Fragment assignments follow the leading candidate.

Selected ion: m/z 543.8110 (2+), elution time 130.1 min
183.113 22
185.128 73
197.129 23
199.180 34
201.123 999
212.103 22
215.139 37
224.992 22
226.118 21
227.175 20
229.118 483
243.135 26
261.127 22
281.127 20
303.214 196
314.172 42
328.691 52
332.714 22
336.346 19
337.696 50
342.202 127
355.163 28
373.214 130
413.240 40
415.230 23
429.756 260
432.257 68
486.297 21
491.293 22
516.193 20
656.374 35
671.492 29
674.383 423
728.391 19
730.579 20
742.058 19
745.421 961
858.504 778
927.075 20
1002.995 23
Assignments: 185.13 (int(LA)), 199.18 (int(IL-CO)), 201.12 (a2), 215.14 (int(EI-CO)), 227.18 (int(IL)), 229.12 (b2), 243.14 (int(EI)), 303.21 (y2), 314.17 (int(LAE)), 328.69 (y5-H2O^2+), 337.70 (y5^2+), 342.20 (b3), 373.21 (y6^2+), 413.24 (b4), 415.23 (y3-NH3), 429.76 (y7^2+), 432.26 (y3), 486.30 (y8^2+), 656.37 (y5-H2O), 674.38 (y5), 728.39 (y6-NH3), 745.42 (y6), 858.50 (y7)
Candidates:
* DILAEIEKR 0.99
Mods: none; Theoretical neutral mass: 1085.6081 Da; Precursor mass error: -0.6 ppm; Intensity explained: 93%; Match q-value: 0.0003; Species: Chlorobaculum tepidum; Precursor neutral mass: 1085.607 Da; Peptide ends: one end was not made by the enzyme; Order taken from the database: E5-I6, K8-R9

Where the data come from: The origin of the sample is Chlorobaculum tepidum TLS. Sample details: material: whole cell lysate; time: 40 hours post incubation. Digestion of the proteins employed trypsin. Dissociation method: HCD.